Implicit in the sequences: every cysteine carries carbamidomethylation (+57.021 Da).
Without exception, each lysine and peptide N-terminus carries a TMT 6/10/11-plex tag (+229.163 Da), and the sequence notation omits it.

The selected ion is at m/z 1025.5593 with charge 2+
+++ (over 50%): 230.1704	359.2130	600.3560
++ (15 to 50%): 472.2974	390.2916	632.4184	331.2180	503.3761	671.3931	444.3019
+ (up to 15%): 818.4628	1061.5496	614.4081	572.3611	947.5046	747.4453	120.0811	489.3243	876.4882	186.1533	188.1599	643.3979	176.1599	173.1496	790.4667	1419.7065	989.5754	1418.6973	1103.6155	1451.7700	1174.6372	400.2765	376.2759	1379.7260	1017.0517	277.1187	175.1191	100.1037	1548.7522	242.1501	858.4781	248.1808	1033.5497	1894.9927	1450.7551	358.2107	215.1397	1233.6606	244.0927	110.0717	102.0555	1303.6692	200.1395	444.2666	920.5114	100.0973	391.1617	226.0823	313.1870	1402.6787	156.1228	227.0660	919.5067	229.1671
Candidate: no peptide assigned
Observed mass: 2049.104 Da

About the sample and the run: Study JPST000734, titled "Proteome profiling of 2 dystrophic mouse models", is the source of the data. Sample species: Mus musculus. The proteins were cleaved with trypsin. MS instrument: Q Exactive | fragmentation: HCD.